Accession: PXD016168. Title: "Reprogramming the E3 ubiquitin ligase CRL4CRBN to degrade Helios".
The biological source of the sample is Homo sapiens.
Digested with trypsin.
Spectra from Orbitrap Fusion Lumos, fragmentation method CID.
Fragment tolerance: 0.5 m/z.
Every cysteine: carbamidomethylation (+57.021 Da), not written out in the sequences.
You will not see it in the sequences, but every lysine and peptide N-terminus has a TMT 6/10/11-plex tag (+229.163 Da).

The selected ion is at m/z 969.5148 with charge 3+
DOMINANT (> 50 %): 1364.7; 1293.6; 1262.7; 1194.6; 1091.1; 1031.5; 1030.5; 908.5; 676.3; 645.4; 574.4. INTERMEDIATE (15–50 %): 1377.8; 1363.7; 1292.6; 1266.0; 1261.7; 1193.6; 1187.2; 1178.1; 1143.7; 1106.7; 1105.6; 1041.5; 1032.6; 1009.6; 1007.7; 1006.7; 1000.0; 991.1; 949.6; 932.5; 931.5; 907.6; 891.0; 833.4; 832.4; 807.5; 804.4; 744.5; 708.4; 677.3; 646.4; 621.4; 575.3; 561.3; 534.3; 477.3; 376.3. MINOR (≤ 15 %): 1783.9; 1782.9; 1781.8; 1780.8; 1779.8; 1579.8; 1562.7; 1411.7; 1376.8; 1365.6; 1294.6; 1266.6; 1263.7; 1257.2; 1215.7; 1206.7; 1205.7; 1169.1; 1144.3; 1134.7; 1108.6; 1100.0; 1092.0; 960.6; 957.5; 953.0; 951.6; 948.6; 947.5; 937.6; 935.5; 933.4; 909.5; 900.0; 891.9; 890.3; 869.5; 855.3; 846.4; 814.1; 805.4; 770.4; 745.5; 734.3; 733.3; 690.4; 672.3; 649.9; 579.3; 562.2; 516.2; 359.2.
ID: HANSMVSENVIQSTAVTTVSSGTK (0.99)
Modified residues: only the fixed ones | Calculated mass: 2905.5221 Da | Error: +0.2 ppm | Bonds covered: 14 of 23 | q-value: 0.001 | Source protein: Aminoacyl tRNA synthase complex-interacting multifunctional protein 1 (AIMP1, Q12904) | Protein positions: 87-110 | Organism: Homo sapiens | Observed mass: 2905.523 Da | Order not shown by the fragments: H1-N3, S4-V6, S7-V10, Q12-S13, T14-A15
Peak identities: 359.2 y1-NH3, 376.3 y1, 477.3 y2, 516.2 y3-H2O, 534.3 y3, 621.4 y4, 649.9 b10(2+), 690.4 y5-H2O, 708.4 y5, 807.5 y6, 814.1 b13(2+), 869.5 b6, 891.0 b15-H2O(2+), 900.0 b15(2+), 908.5 y7, 909.5 y7+i, 949.6 b16(2+), 991.1 b17-H2O(2+), 1000.0 b17(2+), 1009.6 y8, 1041.5 b18-H2O(2+), 1100.0 b19(2+), 1108.6 y9, 1134.7 y20(2+) or b20-H2O(2+), 1143.7 b20(2+), 1169.1 y21-H2O(2+), 1178.1 y21(2+), 1187.2 b21(2+), 1206.7 b22-H2O(2+), 1215.7 b22(2+), 1257.2 b23-H2O(2+), 1266.0 b23(2+), 1411.7 b11